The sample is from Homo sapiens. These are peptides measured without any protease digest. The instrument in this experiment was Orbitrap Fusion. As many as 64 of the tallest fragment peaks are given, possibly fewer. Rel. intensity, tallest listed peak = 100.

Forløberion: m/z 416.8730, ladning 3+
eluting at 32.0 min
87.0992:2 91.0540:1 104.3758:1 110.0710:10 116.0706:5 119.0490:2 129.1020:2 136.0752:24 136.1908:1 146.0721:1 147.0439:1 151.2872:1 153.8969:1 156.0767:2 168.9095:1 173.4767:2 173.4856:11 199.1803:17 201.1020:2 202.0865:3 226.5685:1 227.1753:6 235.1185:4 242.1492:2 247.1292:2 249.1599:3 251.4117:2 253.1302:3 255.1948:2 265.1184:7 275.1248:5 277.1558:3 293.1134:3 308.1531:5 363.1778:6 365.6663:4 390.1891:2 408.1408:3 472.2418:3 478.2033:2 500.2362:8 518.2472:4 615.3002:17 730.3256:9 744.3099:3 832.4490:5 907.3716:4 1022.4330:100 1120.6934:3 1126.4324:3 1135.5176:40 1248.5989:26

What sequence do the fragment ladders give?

Precursor record: m/z 416.8730 | charge 3+ | neutral mass 1247.597 Da.

y series from the C-terminal end, starting value H2O + H+ (19.018):
y1 116.0706: +97.0528 = P
y2 253.1302: +137.0596 = H
y3 390.1891: +137.0589 = H
y4 518.2472: +128.0581 = Q
y5 615.3002: +97.0530 = P
y6 730.3256: +115.0254 = D
y8 1022.4330: +292.1074 = perhaps E + Y (order unknown)
y9 1135.5176: +113.0846 = L/I
From the last y ion to the whole peptide (MH+): 113.09 = L/I

So far the sequence reads LL<292.1074>DPQHHP, with masses in place of the unread parts. L stands for leucine or isoleucine, which have the same mass.

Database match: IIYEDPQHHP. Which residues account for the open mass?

- YE: calculated 292.106, observed 292.1074
The peptide's calculated mass is 1247.593 Da.

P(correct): 0.99
Peak labels:
imm(H) 110.07
y1 116.07
imm(Y) 136.08
a2 199.18
b2 227.18
y2-H2O 235.12
internal HH-CO 247.13
internal IY-CO 249.16
y2 253.13
internal YE-CO 265.12
internal HH 275.12
internal IY 277.16
internal YE 293.11
y5++ 308.15
internal PQH 363.18
y6++ 365.67
y3 390.19
internal YED 408.14
internal DPQH 478.20
y4-H2O 500.24
y4 518.25
y5 615.30
y6 730.33
y8 1022.43
y9 1135.52
parent 1248.60